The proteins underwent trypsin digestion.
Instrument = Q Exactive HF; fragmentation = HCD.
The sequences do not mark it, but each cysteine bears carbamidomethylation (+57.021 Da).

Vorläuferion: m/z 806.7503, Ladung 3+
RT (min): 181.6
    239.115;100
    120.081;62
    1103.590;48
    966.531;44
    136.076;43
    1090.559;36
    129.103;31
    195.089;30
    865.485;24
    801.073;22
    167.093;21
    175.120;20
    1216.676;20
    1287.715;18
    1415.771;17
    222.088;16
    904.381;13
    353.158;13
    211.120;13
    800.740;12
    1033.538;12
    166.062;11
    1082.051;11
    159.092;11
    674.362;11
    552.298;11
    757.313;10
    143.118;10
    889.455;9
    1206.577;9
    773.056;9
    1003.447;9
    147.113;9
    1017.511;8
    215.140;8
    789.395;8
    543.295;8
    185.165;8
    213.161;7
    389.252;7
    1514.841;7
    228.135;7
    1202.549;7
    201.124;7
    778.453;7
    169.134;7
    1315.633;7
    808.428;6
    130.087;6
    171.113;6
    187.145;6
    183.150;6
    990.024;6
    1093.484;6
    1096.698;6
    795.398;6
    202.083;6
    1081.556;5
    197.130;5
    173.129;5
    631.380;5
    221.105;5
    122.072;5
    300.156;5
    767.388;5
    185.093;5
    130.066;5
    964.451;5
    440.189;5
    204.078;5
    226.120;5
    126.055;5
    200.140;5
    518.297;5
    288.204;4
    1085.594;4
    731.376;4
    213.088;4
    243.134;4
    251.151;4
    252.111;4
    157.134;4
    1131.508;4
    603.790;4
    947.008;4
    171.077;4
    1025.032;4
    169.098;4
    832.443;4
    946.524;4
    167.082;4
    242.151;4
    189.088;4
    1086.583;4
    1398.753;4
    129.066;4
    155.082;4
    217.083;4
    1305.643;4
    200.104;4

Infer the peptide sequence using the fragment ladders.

The precursor is at m/z 806.7503, its charge is 3+, and its neutral mass is 2417.229 Da.

y series, C-terminal residue first, counted from water plus a proton (19.018):
y1 175.120: +156.102 = R
y3 389.252: +214.132 = perhaps L/I + T (order unknown)
y4 518.297: +129.045 = E
y5 631.380: +113.083 = L/I
y6 778.453: +147.073 = F
y7 865.485: +87.032 = S
y8 966.531: +101.046 = T
y9 1103.590: +137.059 = H
y10 1216.676: +113.086 = L/I
y11 1287.715: +71.039 = A
y12 1415.771: +128.056 = Q
y13 1514.841: +99.070 = V
What is left from the last y ion to MH+: 903.40 = an unread stretch

b series | from N-terminus | start H+ (1.007):
b2 239.115: +238.108 = perhaps H + T (order unknown)
b3 353.158: +114.043 = N
b4 440.189: +87.031 = S
b? 757.313: +317.124 = perhaps M + W (order unknown)
b? 904.381: +147.068 = F
b? 1003.447: +99.066 = V
b? 1131.508: +128.061 = Q
b? 1202.549: +71.041 = A
b? 1315.633: +113.084 = L/I

These steps get as far as [238.108]NS[317.124]FVQALHTSFLE[214.132]R, leaving the gaps open. Each L may be isoleucine.

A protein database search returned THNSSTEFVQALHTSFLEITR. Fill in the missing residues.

The gap of 238.108 is TH, calculated 238.107.
The gap of 317.124 is STE, calculated 317.122.
The gap of 214.132 is IT, calculated 214.132.
Peptide mass: 2417.198 Da (calculated).

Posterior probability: 99%
Peak labels: 120.081 [Imm-F], 171.077 [internal-ST-H2O], 175.120 [y1], 187.145 [internal-IT-CO], 189.088 [internal-ST], 197.130 [internal-IT-H2O], 200.104 [internal-QA], 200.140 [internal-VQ-CO], 202.083 [internal-NS], 211.120 [a2], 215.140 [internal-IT], 221.105 [b2-H2O], 228.135 [internal-VQ], 239.115 [b2], 243.134 [internal-LE], 251.151 [internal-LH], 252.111 [internal-HN], 353.158 [b3], 389.252 [y3], 440.189 [b4], 518.297 [y4], 543.295 [y9-H2O^2], 552.298 [y9^2], 631.380 [y5], 757.313 [b7], 773.056 [y20^3], 778.453 [y6], 800.740 [p-H2O^3], 801.073 [p-NH3^3], 865.485 [y7], 904.381 [b8], 966.531 [y8], 990.024 [y17^2], 1003.447 [b9], 1025.032 [y18-NH3^2], 1033.538 [y18^2], 1081.556 [y19-H2O^2], 1082.051 [y19-NH3^2], 1090.559 [y19^2], 1103.590 [y9], 1131.508 [b10], 1202.549 [b11], 1216.676 [y10], 1287.715 [y11], 1315.633 [b12], 1398.753 [y12-NH3], 1415.771 [y12], 1514.841 [y13]